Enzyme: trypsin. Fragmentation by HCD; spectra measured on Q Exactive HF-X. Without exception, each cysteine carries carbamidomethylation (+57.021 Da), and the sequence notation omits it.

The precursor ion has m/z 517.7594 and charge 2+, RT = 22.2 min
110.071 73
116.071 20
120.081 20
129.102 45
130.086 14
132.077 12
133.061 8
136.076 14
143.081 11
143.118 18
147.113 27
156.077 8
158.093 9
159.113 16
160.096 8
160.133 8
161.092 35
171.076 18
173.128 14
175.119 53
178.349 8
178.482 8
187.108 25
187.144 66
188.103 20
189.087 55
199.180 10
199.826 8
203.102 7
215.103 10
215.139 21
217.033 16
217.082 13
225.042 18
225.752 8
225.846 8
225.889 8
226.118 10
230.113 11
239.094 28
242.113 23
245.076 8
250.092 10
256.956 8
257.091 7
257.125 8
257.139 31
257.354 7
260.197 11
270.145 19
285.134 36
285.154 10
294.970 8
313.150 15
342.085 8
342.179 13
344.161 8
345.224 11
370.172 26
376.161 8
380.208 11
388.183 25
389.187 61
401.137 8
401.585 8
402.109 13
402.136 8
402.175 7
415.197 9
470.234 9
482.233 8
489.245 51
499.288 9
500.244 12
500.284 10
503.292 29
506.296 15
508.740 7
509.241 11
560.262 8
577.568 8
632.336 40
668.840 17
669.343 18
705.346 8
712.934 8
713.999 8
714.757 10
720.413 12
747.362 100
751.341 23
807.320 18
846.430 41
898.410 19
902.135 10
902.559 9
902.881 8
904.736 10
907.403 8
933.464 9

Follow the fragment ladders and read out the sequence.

The neutral mass is 1033.504 Da for the 2+ precursor at m/z 517.7594.

y-ion ladder, read starting at the C-terminus, from H2O plus a proton (19.018):
y1 175.119: +156.101 = R
y3 345.224: +170.105 = a gap, perhaps A + V, or G + L/I
y5 503.292: +158.068 = a gap, perhaps A + S, or G + T
y6 632.336: +129.044 = E
y7 747.362: +115.026 = D
y8 846.430: +99.068 = V
y9 933.464: +87.034 = S
From the last y ion up to MH+: 101.05 = T

So far the sequence reads TSVDE<158.068><170.105>R, with masses in place of the unread parts.

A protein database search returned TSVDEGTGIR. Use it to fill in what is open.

- GT: calculated 158.069, observed 158.068
- GI: calculated 170.106, observed 170.105
Peptide mass: 1033.504 Da (calculated).

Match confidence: almost certain
Interpreted peaks:
m/z 158.093: y1-NH3
m/z 161.092: a2
m/z 171.076: b2-H2O
m/z 175.119: y1
m/z 189.087: b2
m/z 270.145: b3-H2O
m/z 345.224: y3
m/z 503.292: y5
m/z 509.241: prec-NH3++
m/z 632.336: y6
m/z 747.362: y7
m/z 846.430: y8
m/z 933.464: y9